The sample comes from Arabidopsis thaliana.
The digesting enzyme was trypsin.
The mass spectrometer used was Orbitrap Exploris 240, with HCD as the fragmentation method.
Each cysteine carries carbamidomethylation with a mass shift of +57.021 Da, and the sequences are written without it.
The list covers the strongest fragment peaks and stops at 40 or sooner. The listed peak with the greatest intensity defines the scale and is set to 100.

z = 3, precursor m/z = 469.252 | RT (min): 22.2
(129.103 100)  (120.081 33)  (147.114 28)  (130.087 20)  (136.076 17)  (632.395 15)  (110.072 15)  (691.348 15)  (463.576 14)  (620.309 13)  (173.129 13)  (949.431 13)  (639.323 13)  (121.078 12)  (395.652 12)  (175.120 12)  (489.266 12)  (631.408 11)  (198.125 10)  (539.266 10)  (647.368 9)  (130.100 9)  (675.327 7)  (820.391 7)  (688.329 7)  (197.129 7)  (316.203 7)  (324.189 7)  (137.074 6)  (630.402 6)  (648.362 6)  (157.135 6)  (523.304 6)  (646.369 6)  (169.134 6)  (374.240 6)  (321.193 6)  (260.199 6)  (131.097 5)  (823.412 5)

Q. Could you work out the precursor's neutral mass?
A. (m/z − 1.00728) × 3 = 1404.734 Da.

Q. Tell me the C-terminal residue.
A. Lysine [K].

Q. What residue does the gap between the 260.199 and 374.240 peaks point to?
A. That is a gap of 114.041, so it matches asparagine (N) (residue mass 114.043).

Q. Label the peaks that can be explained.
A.
  129.10 y1-H2O
  147.11 y1
  130.09 y1-NH3
  691.35 y6
  463.58 parent-NH3+++
  620.31 y5
  949.43 y8
  639.32 y11++
  489.27 y4
  198.13 b2-H2O
  539.27 y9++
  820.39 y7
  374.24 y3
  260.20 y2

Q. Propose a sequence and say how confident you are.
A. KSLKEEAMDNLK, probability 99%

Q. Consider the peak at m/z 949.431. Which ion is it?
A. The peak at m/z 949.431 belongs to y8, i.e. the last 8 residues (EEAMDNLK), charge 1+.

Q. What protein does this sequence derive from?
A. Transmembrane protein (AXX17_At3g15760, A0A178V951), residues 125 to 136; number of other genes with the same peptide: 4.

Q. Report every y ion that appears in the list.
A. y1, y2, y3, y4, y5, y6, y7, y8, y9 and y11.